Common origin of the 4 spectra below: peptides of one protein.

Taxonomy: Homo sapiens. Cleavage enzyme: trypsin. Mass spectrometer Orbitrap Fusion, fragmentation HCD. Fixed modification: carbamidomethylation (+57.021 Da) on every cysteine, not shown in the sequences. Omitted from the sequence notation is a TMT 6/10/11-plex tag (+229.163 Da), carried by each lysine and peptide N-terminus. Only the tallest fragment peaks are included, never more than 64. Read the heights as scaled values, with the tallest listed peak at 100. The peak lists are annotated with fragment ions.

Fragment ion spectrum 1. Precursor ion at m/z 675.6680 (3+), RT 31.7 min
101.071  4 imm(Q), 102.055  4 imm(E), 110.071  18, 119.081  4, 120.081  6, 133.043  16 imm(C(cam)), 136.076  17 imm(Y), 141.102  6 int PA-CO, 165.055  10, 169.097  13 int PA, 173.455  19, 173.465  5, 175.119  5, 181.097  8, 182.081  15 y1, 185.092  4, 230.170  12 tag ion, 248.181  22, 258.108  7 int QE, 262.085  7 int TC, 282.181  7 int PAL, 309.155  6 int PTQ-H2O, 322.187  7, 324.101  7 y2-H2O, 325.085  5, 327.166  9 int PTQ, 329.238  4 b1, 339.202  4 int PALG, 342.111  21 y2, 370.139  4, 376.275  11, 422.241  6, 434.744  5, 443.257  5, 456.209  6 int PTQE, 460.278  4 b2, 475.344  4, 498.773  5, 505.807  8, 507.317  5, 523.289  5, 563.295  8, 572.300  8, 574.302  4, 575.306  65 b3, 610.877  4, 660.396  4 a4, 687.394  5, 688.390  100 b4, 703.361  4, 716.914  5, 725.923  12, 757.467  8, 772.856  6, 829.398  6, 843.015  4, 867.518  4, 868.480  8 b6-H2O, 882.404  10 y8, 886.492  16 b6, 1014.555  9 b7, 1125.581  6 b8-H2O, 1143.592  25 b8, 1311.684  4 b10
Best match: VMDLPTQEPALGTTCY
Conf.: high, 99%
Other possibilities: -

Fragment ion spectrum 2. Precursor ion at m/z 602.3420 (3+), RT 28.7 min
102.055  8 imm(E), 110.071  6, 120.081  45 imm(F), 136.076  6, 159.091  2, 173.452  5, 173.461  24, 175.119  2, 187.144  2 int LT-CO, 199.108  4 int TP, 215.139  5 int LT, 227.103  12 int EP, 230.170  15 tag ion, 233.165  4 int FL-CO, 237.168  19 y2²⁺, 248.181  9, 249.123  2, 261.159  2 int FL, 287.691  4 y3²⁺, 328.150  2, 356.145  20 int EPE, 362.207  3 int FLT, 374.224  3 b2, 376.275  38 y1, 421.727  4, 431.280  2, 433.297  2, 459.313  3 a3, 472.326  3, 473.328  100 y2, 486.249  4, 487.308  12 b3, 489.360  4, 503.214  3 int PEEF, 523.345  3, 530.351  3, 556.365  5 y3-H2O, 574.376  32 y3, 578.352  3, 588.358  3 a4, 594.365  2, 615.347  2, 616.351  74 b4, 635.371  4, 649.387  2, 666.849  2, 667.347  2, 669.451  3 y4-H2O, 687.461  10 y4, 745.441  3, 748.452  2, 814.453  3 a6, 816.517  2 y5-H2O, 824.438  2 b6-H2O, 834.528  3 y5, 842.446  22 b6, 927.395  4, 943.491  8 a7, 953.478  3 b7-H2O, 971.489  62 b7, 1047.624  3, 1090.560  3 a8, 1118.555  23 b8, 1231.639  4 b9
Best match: GSIEPEEFLTPK
Conf.: high, 99%
Other possibilities: -

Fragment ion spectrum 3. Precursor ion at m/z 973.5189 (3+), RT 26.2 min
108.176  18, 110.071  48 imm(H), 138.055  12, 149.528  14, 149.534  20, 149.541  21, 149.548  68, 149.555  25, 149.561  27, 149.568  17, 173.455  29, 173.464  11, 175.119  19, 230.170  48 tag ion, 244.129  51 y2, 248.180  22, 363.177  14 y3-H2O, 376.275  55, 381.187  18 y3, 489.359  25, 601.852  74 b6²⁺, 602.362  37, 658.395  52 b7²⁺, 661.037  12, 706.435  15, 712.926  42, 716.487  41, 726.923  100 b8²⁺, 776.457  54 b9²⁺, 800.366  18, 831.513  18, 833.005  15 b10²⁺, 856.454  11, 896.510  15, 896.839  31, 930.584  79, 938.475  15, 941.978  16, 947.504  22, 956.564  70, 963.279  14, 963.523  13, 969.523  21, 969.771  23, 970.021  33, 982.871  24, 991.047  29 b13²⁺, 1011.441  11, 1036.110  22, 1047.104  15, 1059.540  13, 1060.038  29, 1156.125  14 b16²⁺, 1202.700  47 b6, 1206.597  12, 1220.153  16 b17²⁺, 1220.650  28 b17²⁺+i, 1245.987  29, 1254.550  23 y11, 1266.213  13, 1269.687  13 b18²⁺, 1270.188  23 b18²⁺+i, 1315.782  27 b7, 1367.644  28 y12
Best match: KLQCVDLHVISNDVCAQVHPQ
Conf.: high, 99%
Other possibilities: -

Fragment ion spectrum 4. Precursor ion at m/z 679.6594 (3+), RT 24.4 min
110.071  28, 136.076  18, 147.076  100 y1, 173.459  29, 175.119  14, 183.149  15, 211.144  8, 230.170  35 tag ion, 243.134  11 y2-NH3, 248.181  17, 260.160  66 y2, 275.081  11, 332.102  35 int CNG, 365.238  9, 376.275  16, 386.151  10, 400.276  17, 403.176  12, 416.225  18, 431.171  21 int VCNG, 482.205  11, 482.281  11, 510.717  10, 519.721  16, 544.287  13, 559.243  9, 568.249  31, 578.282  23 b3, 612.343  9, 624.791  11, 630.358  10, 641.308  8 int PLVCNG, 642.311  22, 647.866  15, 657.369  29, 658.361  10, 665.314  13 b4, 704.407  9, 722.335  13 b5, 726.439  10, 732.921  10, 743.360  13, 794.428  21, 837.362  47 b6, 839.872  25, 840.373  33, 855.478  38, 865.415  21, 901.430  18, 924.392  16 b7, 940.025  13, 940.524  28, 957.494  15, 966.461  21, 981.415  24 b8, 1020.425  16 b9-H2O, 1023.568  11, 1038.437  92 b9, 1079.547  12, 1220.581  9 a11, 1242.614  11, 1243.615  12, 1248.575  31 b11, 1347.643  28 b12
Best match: STCSGDSGGPLVCNGVLQ
Conf.: high, 99%
Other possibilities: -

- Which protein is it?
  Prostate-specific antigen (KLK3, P07288).

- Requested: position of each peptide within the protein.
  VMDLPTQEPALGTTCY (138-153), GSIEPEEFLTPK (158-169), KLQCVDLHVISNDVCAQVHPQ (170-190), STCSGDSGGPLVCNGVLQ (207-224).

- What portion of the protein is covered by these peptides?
  covered=67; length=261 residues; coverage=26%